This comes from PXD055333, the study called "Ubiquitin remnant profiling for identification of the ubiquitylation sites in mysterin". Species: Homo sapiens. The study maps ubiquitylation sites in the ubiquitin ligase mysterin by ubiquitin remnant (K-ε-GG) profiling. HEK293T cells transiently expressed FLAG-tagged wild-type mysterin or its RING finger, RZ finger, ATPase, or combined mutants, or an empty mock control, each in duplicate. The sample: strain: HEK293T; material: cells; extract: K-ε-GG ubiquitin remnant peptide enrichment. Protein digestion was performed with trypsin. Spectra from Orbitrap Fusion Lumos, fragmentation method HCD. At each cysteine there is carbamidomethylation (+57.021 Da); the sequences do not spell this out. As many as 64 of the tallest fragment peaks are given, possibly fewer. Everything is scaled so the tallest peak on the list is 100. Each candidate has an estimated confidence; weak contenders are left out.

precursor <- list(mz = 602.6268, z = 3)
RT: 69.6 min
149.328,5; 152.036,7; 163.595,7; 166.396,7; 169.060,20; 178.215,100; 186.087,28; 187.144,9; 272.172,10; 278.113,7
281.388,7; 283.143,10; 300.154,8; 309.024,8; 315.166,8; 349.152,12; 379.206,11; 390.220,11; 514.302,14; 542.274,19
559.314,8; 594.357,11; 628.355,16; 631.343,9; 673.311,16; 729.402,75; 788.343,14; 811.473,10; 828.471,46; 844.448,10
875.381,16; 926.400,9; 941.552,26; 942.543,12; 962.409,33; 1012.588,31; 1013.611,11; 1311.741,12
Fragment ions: 379.206 y3 +FGR | 542.274 y4 +Y | 673.311 y5 +M | 788.343 y6 +D | 875.381 y7 +S | 962.409 y8 +S
Proposed peptide: FGNVK(gg)AISSDMYFGR
Assignment confidence: probable
Modifications: a diglycine remnant of ubiquitin on K5
Theoretical neutral mass: 1804.8567 Da
Matched intensity: 16%
Backbone bonds with an ion: 6 of 14
Source protein: ADP-ribosylation factor GTPase-activating protein 3 (ARFGAP3, Q9NP61)
Taxon: Homo sapiens
Neutral mass: 1804.859 Da
Order not shown by the fragments: F1-I7, F13-R15